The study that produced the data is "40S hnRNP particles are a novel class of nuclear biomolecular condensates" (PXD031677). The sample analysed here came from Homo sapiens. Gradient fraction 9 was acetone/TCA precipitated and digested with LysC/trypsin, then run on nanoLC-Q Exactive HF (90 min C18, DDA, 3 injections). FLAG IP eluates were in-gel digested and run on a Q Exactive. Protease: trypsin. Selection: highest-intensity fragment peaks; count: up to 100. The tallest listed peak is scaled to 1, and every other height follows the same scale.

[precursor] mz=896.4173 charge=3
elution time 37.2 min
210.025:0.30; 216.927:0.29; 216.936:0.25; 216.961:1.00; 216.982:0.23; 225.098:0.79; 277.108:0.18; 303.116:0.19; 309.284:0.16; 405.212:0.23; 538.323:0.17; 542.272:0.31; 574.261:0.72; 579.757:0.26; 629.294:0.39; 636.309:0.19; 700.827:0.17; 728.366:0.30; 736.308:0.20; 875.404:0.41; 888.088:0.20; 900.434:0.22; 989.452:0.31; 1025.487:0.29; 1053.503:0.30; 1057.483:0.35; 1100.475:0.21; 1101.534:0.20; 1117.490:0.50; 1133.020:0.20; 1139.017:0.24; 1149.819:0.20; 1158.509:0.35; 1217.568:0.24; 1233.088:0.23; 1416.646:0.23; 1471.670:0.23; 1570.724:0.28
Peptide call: HSSVYPTQEELEAVQNM(ox)VSHTER
Estimated confidence: 99%
Monoisotopic mass: 2686.2293 Da
Precursor mass error: +0.3 ppm
Source protein: Interleukin enhancer-binding factor 3 (ILF3, Q12906)
Taxon: Homo sapiens
Order taken from the database: H1-S2, S3-V4, P6-Q8, T21-R23
Fragment ions: 225.098 [b2], 405.212 [y3], 542.272 [y4], 574.261 [b5], 579.757 [b10^2+], 629.294 [y5], 636.309 [b11^2+], 700.827 [b12^2+], 728.366 [y6], 875.404 [y7], 900.434 [b8], 989.452 [y8], 1053.503 [y9-CH4SO], 1057.483 [y18^2+], 1100.475 [y9-NH3], 1117.490 [y9], 1133.020 [b20-H2O^2+], 1139.017 [y19^2+], 1158.509 [b10], 1416.646 [y12], 1471.670 [b13], 1570.724 [b14]